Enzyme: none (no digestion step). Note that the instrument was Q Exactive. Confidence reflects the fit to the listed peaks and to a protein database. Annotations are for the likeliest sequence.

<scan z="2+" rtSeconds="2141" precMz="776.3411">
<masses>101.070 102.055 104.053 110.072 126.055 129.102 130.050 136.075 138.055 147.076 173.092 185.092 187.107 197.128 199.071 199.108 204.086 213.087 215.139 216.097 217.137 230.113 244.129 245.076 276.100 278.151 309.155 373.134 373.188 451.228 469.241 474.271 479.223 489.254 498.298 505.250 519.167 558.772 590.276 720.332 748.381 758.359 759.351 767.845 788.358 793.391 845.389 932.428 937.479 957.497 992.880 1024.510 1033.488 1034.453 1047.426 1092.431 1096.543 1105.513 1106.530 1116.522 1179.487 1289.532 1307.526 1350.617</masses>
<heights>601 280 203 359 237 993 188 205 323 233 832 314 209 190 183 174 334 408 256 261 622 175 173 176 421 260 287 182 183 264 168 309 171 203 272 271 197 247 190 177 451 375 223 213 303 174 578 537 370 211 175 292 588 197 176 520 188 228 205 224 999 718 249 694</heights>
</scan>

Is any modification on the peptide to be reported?
Yes, the peptide carries carbamidomethylation on C5 and carbamidomethylation on C10.

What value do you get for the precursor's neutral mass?
Taking the proton mass 1.00728 off the m/z and then multiplying by 2 gives 1550.668 Da.

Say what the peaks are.
1179.487 → y(11)+
173.092 → y(2)+
1289.532 → y(12)-H2O+
217.137 → a(2)+
101.070 → imm Q
845.389 → y(8)+
932.428 → y(9)+
788.358 → y(7)+
1307.526 → y(12)+
104.053 → imm M
590.276 → y(5)+
373.188 → b(3)+

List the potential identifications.
MLQSC[Carbamidomethyl]SGPTC[Carbamidomethyl]RTPG (99%)

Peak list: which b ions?
b3.

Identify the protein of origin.
N-acetylglucosamine-6-sulfatase (Gns, Q8BFR4), residues 501 to 514.

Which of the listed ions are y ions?
y2, y5, y7, y8, y9, y11 and y12.

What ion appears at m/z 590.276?
That's y(5)+ at m/z 590.276, in other words the last 5 residues (CRTPG), charge 1+.